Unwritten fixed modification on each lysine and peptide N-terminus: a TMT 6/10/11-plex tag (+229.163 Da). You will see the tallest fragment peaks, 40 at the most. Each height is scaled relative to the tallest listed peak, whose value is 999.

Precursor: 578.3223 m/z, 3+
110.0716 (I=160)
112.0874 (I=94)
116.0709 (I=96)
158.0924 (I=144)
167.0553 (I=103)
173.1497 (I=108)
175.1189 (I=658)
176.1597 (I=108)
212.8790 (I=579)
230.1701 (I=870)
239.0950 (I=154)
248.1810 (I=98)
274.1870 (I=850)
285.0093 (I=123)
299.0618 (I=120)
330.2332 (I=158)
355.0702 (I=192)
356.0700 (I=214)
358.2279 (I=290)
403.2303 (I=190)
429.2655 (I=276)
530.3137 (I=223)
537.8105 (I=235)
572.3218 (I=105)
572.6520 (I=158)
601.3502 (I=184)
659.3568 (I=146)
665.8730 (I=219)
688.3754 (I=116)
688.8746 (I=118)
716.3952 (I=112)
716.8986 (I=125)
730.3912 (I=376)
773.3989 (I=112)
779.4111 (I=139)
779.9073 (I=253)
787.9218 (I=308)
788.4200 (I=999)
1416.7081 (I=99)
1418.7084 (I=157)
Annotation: 175.1189 is y1 | 274.1870 is y2 | 403.2303 is y3 | 537.8105 is y7 2+ | 688.3754 is y10 2+ | 358.2279 is b1 | 429.2655 is b2 | 530.3137 is b3 | 659.3568 is b4 | 773.3989 is b5 | 601.3502 is b7 2+ | 665.8730 is b8 2+ | 730.3912 is b9 2+ | 158.0924 is y1-NH3 | 330.2332 is a1 | 572.3218 is precursor-H2O 3+ | 572.6520 is precursor-NH3 3+ | 112.0874 is immonium R-NH3 | 230.1701 is cleaved tag | 688.8746 is y10 2+ 13C
Putative peptide: QATENAKEEVR, 99%
PTMs: only the fixed ones | Formula: C67[13C]8H127N19[15N]2O25 | Mass error: -4.1 ppm | Share of listed intensity explained: 57% | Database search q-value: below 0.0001 | Measured neutral mass: 1731.945 Da | Order not shown by the fragments: A6-K7

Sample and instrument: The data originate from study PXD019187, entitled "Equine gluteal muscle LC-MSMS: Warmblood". Sample: Equus caballus. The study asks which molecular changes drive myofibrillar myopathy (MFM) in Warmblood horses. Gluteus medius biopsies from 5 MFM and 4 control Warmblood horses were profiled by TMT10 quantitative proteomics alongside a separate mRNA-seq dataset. The sample: strain: Warmblood; material: gluteus medius muscle; mixed groups: myofibrillar myopathy and control horses in one TMT10 set; extract: RIPA buffer protein extract, tryptic peptides. The sample was digested using trypsin. Spectra were acquired on Q Exactive HF.